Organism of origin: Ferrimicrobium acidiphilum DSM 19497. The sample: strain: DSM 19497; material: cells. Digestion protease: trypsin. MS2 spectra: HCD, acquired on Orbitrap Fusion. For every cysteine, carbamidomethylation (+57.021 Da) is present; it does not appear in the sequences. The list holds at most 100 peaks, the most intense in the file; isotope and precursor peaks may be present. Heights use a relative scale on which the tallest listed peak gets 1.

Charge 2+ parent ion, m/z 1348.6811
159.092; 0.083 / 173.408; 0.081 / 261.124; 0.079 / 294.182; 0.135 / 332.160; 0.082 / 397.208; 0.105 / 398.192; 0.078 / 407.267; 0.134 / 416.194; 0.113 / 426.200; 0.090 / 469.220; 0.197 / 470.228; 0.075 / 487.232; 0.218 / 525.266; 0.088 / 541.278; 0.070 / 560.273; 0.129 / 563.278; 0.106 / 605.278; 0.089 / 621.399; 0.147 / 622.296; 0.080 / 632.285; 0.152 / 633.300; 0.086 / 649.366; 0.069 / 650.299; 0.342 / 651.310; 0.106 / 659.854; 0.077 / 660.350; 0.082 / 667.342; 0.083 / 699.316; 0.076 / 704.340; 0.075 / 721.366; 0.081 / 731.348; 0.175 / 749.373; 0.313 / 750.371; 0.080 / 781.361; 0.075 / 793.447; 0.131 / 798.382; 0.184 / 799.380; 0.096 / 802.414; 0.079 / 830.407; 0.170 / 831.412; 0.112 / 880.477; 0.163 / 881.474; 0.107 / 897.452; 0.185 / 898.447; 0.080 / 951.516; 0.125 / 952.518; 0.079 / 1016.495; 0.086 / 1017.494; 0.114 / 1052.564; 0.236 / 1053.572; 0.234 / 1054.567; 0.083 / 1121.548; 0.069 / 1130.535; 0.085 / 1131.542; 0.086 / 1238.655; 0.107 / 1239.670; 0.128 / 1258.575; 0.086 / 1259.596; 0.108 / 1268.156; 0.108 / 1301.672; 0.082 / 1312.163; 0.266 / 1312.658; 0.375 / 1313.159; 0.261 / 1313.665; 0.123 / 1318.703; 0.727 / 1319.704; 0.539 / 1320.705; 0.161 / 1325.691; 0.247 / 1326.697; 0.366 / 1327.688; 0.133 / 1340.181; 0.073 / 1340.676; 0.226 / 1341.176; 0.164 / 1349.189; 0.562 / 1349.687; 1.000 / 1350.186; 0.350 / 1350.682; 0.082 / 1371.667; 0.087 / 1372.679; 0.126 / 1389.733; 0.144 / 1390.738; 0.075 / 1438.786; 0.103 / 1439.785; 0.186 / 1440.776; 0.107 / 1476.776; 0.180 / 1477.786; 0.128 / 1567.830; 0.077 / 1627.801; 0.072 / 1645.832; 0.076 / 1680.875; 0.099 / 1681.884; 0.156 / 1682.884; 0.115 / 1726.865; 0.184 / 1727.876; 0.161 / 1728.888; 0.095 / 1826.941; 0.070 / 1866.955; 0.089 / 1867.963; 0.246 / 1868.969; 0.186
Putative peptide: YPALDGGGVWNQLSSVTASGDTIIFK (99%)
Molecular formula: C122H186N30O39
Calculated mass: 2695.3493 Da
Share of listed intensity explained: 32%
Bond coverage: 17 of 25
Organism: Ferrimicrobium acidiphilum
Residues whose order the peaks leave open: Y1-P2, L4-D5, S15-V16, G20-D21, T22-I23, F25-K26
Annotation: 1326.697 -> y(13) M+1 | 1325.691 -> y(13) | 1052.564 -> y(10) | 1053.572 -> y(10) M+1 | 1340.676 -> p-NH3++ M+1 | 731.348 -> b(8) | 830.407 -> b(9) | 1341.176 -> p-NH3++ M+2 | 880.477 -> y(8) | 1681.884 -> y(16) M+1 | 621.399 -> y(5) | 294.182 -> y(2) | 407.267 -> y(3) | 793.447 -> y(7) | 560.273 -> b(5) | 1372.679 -> b(13) M+1 | 951.516 -> y(9) | 1682.884 -> y(16) M+2 | 831.412 -> b(9) M+1 | 881.474 -> y(8) M+1 | 1238.655 -> y(12) | 397.208 -> int(PALD) | 1438.786 -> y(14) | 1680.875 -> y(16) | 1866.955 -> y(17) | 1371.667 -> b(13) | 1258.575 -> b(12) | 1016.495 -> b(10) | 1131.542 -> b(11) M+1 | 1130.535 -> b(11) | 159.092 -> immonium W | 1054.567 -> y(10) M+2 | 332.160 -> b(3) | 802.414 -> a(9) | 952.518 -> y(9) M+1 | 261.124 -> b(2) | 1340.181 -> p-NH3++ | 1627.801 -> b(16)-NH3